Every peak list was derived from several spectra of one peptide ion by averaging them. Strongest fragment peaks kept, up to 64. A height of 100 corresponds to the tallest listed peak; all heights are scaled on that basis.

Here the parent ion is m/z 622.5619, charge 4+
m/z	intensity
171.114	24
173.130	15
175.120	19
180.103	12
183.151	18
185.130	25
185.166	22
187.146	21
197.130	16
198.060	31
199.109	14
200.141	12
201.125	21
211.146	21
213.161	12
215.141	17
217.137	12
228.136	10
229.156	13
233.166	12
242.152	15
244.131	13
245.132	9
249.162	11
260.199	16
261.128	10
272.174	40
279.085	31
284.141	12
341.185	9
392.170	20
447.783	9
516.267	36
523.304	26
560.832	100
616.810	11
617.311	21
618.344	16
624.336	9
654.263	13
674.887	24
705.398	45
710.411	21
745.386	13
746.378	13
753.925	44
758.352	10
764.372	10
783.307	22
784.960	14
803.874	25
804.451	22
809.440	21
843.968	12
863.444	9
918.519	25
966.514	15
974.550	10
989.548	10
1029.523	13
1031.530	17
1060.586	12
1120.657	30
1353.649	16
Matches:
- M(ox)MLFDEPTSALDPELRHEVLK 60%
- MM(ox)LFDEPTSALDPELRHEVLK 40%
Source protein: Glutamine transport ATP-binding protein GlnQ (glnQ, P10346) | Organism: Escherichia coli
Peak labels, taking the likeliest candidate: y(9)++ at 560.832, y(13)++ at 753.925, b(2) at 279.085, y(9) at 1120.657, y(11)++ at 674.887, y(14)++ at 804.451, b(6) at 783.307, y(12)++ at 710.411, b(3) at 392.170, y(2) at 260.199, y(10)++ at 618.344, b(5) at 654.263, y(15)-H2O++ at 843.968, y(7)++ at 447.783

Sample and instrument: Biological source: Escherichia coli. Fragmentation technique: HCD.